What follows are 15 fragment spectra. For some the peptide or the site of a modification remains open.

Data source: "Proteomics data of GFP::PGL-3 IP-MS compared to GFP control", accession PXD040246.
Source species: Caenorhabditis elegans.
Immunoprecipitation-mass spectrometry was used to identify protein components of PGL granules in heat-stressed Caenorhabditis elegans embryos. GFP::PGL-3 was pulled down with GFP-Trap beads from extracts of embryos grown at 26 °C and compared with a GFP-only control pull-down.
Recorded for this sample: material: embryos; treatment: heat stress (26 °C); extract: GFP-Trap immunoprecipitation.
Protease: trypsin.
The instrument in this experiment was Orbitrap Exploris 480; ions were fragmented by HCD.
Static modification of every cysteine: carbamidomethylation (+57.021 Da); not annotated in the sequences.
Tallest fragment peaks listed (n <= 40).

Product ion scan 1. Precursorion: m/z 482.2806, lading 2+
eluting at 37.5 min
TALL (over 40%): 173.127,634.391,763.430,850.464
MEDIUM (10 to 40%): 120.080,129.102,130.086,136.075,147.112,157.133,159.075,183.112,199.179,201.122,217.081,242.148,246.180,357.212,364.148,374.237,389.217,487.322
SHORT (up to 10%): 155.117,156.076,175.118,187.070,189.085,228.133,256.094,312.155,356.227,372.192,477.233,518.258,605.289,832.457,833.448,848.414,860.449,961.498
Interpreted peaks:
147.112: y_1 +K
246.180: y_2 +V
374.237: y_3 +Q
487.322: y_4 +L
634.391: y_5 +F
763.430: y_6 +E
850.464: y_7 +S
201.122: b_2 +LS
477.233: b_4 +EF
129.102: y_1-18
130.086: y_1-17
356.227: y_3-18
357.212: y_3-17
832.457: y_7-18
183.112: b_2-18
312.155: b_3-18
173.127: a_2
189.085: internal SE-28
217.081: internal SE
228.133: internal QV
242.148: internal LQ
364.148: internal SEF
389.217: internal FLQ
518.258: internal EFLQ
120.080: immonium F
Interpretation: LSEFLQVK
Match probability: 99%

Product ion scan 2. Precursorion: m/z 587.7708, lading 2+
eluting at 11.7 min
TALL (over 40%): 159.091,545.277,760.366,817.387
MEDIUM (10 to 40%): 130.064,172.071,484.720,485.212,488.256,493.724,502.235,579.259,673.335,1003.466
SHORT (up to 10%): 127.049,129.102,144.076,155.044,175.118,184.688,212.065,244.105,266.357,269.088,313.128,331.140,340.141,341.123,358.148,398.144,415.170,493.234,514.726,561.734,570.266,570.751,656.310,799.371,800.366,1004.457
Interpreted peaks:
175.118: y_1 +R
488.256: y_4 +GQQ
545.277: y_5 +G
673.335: y_6 +Q
760.366: y_7 +S
817.387: y_8 +G
1003.466: y_9 +W
502.235: y_9^2
172.071: b_2 +GN
358.148: b_3 +W
415.170: b_4 +G
656.310: y_6-17
799.371: y_8-18
800.366: y_8-17
493.234: y_9-18^2
493.724: y_9-17^2
155.044: b_2-17
340.141: b_3-18
341.123: b_3-17
398.144: b_4-17
144.076: a_2
579.259: prec-17^2
244.105: internal WG
313.128: internal WGS-18
331.140: internal WGS
159.091: immonium W
Interpretation: GNWGSQGGQQR
Match probability: 99%

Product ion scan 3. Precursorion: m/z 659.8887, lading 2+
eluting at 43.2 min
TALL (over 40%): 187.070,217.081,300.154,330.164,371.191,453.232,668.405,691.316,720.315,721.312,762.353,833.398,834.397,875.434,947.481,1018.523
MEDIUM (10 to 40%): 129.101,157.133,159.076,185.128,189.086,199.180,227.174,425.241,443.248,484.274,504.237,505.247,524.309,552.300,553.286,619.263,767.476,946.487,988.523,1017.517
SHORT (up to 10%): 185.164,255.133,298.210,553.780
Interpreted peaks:
668.405: y_6
767.476: y_7 +V
453.232: b_4
552.300: b_5 +V
129.101: y_1-18
425.241: a_4
524.309: a_5
Interpretation: (pyro)-QLDLVVPAKQPK
Match probability: 90%

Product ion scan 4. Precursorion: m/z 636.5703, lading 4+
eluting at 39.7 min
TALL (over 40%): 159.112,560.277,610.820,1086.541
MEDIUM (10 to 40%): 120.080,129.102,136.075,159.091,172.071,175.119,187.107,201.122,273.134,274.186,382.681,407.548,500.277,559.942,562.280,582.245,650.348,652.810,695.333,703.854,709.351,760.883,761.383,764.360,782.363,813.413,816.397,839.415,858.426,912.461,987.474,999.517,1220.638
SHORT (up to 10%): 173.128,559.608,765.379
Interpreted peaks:
175.119: y_1 +R
274.186: y_2 +V
500.277: y_4 +PE
1220.638: y_11
610.820: y_11^2
407.548: y_11^3
703.854: y_12^2 +W
760.883: y_13^2 +N
582.245: b_5
695.333: b_6 +L
782.363: b_7 +S
764.360: b_7-18
382.681: b_7-18^2
560.277: b_10-18^2
816.397: b_15-18^2
173.128: internal LS-28
201.122: internal LS
159.091: immonium W
761.383: y_13^2 isotope
Interpretation: HSEDLLSLQNWPGTAEHKPEVR
Match probability: 90%

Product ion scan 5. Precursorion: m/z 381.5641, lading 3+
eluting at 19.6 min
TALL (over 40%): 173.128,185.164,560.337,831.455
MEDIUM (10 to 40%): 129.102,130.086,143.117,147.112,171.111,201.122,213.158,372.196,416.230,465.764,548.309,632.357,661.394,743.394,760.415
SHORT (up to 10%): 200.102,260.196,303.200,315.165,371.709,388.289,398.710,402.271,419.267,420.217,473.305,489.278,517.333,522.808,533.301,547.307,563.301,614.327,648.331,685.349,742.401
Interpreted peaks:
147.112: y_1 +K
260.196: y_2 +L
388.289: y_3 +K
517.333: y_4 +E
632.357: y_5 +D
760.415: y_6 +Q
831.455: y_7 +A
416.230: y_7^2
465.764: y_8^2 +V
213.158: b_2 +VL
129.102: y_1-18
130.086: y_1-17
742.401: y_6-18
743.394: y_6-17
371.709: y_6-18^2
372.196: y_6-17^2
185.164: a_2
143.117: internal VA-28
171.111: internal VA
200.102: internal AQ
Interpretation: VLVAQDEKLK
Match probability: 99%

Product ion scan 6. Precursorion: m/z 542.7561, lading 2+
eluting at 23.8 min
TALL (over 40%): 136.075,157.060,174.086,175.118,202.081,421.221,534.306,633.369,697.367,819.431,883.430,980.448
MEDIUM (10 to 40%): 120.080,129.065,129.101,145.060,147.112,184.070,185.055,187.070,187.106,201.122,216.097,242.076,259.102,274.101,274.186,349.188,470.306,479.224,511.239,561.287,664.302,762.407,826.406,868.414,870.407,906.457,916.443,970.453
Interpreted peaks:
175.118: y_1 +R
274.186: y_2 +V
421.221: y_3 +M(ox)
534.306: y_4 +L
697.367: y_5 +Y
349.188: y_5^2
826.406: y_6 +E
883.430: y_7 +G
970.453: y_8 +S
202.081: b_2 +NS
259.102: b_3 +G
470.306: y_4-64
633.369: y_5-64
762.407: y_6-64
819.431: y_7-64
906.457: y_8-64
184.070: b_2-18
185.055: b_2-17
242.076: b_3-17
174.086: a_2
145.060: internal SG
187.070: internal GE
274.101: internal SGE
136.075: immonium Y
Interpretation: NSGEYLM(ox)VR
Match probability: 99%

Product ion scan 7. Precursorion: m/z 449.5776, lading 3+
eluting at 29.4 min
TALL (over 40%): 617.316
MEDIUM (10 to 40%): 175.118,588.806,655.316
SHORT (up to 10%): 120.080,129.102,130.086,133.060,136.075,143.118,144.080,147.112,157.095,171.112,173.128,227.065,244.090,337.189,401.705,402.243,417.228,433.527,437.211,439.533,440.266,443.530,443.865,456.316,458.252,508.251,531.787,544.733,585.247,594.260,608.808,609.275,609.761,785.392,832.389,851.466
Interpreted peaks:
175.118: y_1 +R
402.243: y_3 +QV
337.189: y_5^2 +RD
401.705: y_6^2 +E
458.252: y_7^2 +L
531.787: y_8^2 +F
588.806: y_9^2 +N
617.316: y_10^2 +G
171.112: b_2 +IG
785.392: y_6-17
608.808: y_10-17^2
143.118: a_2
244.090: internal DQ
120.080: immonium F
Interpretation: IGNFLERDQVR
Match probability: 99%

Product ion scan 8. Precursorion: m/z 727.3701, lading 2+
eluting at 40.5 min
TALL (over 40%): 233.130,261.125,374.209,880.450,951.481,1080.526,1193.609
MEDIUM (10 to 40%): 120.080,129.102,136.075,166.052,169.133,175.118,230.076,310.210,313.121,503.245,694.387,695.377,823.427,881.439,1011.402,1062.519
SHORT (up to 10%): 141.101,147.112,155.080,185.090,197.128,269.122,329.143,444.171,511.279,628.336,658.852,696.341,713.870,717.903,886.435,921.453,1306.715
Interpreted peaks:
175.118: y_1 +R
694.387: y_6
823.427: y_7 +E
880.450: y_8 +G
951.481: y_9 +A
1080.526: y_10 +E
1193.609: y_11 +L
261.125: b_2 +M(ox)L
374.209: b_3 +L
503.245: b_4 +E
1062.519: y_10-18
197.128: b_2-64
310.210: b_3-64
233.130: a_2
136.075: immonium Y
Interpretation: M(ox)LLEAGEGSYLVR
Match probability: 99%

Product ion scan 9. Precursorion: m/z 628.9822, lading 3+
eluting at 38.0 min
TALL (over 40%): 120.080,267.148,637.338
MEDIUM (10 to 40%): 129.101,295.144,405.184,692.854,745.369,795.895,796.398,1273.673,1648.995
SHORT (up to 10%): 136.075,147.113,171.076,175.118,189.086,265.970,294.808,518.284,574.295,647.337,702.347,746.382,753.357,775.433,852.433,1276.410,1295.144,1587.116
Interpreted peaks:
175.118: y_1 +R
518.284: y_4 +ELT
647.337: y_5 +E
775.433: y_6 +K
1273.673: y_11
637.338: y_11^2
745.369: y_13^2 +SE
795.895: y_14^2 +T
295.144: b_2 +FF
692.854: y_12-18^2
796.398: b_14-18^2
267.148: a_2
171.076: internal TS-18
189.086: internal TS
120.080: immonium F
Interpretation: FFTSEPSSNLKEELTR
Match probability: 90%

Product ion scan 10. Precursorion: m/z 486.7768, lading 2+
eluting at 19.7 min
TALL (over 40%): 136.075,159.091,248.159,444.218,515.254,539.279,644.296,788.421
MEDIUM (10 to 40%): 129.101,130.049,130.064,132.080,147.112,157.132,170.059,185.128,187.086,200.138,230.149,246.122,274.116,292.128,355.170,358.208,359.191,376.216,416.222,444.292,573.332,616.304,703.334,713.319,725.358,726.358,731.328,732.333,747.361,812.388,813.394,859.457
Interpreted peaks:
444.292: y_4
573.332: y_5 +E
788.421: y_7 +SQ
859.457: y_8 +A
185.128: b_2 +IA
157.132: a_2
Interpretation: IASQEIGVR
Match probability: 90%

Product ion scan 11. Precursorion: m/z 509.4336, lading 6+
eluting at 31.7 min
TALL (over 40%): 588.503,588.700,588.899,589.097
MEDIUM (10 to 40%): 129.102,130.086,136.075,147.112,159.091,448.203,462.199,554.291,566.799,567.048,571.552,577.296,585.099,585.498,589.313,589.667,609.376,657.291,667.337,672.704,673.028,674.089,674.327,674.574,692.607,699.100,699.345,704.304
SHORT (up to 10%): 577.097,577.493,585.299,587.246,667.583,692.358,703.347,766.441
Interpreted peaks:
147.112: y_1 +K
609.376: y_10^2
766.441: y_12^2 +WQ
672.704: y_16^3
129.102: y_1-18
130.086: y_1-17
136.075: immonium Y
159.091: immonium W
Interpretation: IGDVNRDEHYSPHWQHLQQLRPVVK
Match probability: 60%

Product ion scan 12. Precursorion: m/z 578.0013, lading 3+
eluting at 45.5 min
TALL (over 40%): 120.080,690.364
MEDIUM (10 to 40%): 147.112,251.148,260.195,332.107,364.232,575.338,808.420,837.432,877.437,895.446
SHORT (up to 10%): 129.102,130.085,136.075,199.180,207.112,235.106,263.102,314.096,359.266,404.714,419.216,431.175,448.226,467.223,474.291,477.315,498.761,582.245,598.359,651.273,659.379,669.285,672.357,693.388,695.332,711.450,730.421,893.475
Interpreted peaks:
659.379: y_6
730.421: y_7 +A
893.475: y_8 +Y
598.359: b_6
711.450: b_7 +I
136.075: immonium Y
Interpretation: RAVLSAIQYAGLNSLR
Match probability: 90%

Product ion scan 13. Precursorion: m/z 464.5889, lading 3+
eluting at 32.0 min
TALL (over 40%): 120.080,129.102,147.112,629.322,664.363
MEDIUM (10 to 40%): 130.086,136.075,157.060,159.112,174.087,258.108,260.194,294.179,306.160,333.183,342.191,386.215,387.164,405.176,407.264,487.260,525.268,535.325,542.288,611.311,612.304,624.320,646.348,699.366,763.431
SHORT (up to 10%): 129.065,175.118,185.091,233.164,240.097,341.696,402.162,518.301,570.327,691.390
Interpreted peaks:
147.112: y_1 +K
260.194: y_2 +I
407.264: y_3 +F
535.325: y_4 +Q
664.363: y_5 +E
763.431: y_6 +V
542.288: b_5
629.322: b_6 +S
129.102: y_1-18
130.086: y_1-17
518.301: y_4-17
646.348: y_5-18
525.268: b_5-17
611.311: b_6-18
306.160: b_6-18^2
240.097: internal EQ-18
258.108: internal EQ
387.164: internal EQF-18
402.162: internal AENS
405.176: internal EQF
120.080: immonium F
Interpretation: KVAENSVEQFIK
Match probability: 99%

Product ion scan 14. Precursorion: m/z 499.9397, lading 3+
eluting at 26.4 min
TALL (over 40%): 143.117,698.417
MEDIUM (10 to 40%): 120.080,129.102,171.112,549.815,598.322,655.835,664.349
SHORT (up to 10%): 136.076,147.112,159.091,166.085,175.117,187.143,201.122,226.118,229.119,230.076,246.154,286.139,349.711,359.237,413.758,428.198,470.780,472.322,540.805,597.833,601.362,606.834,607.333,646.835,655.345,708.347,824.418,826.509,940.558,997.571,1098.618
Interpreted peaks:
175.117: y_1 +R
246.154: y_2 +A
359.237: y_3 +L
472.322: y_4 +L
601.362: y_5 +E
698.417: y_6 +P
349.711: y_6^2
826.509: y_7 +K
413.758: y_7^2
940.558: y_8 +N
470.780: y_8^2
997.571: y_9 +G
1098.618: y_10 +T
549.815: y_10^2
606.834: y_11^2 +N
664.349: y_12^2 +D
171.112: b_2 +GL
286.139: b_3 +D
540.805: y_10-18^2
597.833: y_11-18^2
598.322: y_11-17^2
655.345: y_12-18^2
655.835: y_12-17^2
143.117: a_2
201.122: internal LD-28
229.119: internal LD
230.076: internal DN
607.333: y_11^2 isotope
Interpretation: GLDNTGNKPELLAR
Match probability: 99%

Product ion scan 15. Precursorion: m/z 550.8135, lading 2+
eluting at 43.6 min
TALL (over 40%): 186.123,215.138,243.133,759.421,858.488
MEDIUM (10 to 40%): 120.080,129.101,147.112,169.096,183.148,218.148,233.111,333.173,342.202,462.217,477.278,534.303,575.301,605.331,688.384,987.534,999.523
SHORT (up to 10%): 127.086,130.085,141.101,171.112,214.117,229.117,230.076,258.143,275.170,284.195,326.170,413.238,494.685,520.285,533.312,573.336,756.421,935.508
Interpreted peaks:
147.112: y_1 +K
218.148: y_2 +A
333.173: y_3 +D
462.217: y_4 +E
575.301: y_5 +L
688.384: y_6 +L
759.421: y_7 +A
858.488: y_8 +V
987.534: y_9 +E
243.133: b_2 +LE
342.202: b_3 +V
413.238: b_4 +A
129.101: y_1-18
130.085: y_1-17
215.138: a_2
171.112: internal VA
229.117: internal EV
284.195: internal VAL
Interpretation: LEVALLEDAK
Match probability: 99%